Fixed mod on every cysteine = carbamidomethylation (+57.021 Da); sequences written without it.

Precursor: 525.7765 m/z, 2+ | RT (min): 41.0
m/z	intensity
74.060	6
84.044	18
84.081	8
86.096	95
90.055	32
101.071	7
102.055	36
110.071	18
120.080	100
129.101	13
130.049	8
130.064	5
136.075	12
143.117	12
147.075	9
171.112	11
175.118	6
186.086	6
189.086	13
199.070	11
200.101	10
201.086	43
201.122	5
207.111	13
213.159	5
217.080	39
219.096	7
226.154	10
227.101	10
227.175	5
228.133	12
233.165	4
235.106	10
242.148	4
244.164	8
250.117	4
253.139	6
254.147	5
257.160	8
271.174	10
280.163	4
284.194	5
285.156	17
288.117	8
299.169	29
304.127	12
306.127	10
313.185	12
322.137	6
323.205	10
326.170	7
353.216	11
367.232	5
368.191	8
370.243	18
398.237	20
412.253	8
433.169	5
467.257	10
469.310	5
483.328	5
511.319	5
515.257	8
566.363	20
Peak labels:
- 84.044: immonium E-H2O
- 86.096: immonium L/I
- 90.055: y1+
- 102.055: immonium E
- 120.080: immonium F
- 143.117: a2+
- 171.112: b2+
- 186.086: int(GGA)
- 189.086: int(SE-CO)
- 199.070: int(SE-H2O)
- 201.086: y2-H2O+
- 201.122: int(LS)
- 207.111: int(SF-CO)
- 213.159: int(VL)
- 217.080: int(SE)
- 219.096: y2+
- 228.133: b3+
- 235.106: int(SF)
- 271.174: a4+
- 284.194: int(AVL)
- 285.156: int(GGAV)
- 288.117: y3-H2O+
- 299.169: b4+
- 304.127: int(SFS-H2O)
- 306.127: y3+
- 322.137: int(SFS)
- 370.243: a5+
- 398.237: b5+
- 483.328: a6+
- 511.319: b6+
Proposed sequence: LGGAVLSFSEA (secure, 99%)
Mods: none
Molecular formula: C47H75N11O16
Calculated monoisotopic mass: 1049.5393 Da
Error: -0.8 ppm
Cleavage: one end was not made by the enzyme

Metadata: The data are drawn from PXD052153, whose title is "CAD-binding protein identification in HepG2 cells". The sample under study is from Homo sapiens. Conditions of this sample: strain: HepG2; material: cell lysate; genotype: stable expression of FLAG-tagged CAD; treatment: pull-down with bait FLAG-CAD; extract: anti-FLAG M2 affinity purification, on-bead tryptic digest. Proteolytic enzyme: trypsin. Acquisition: HCD on Q Exactive.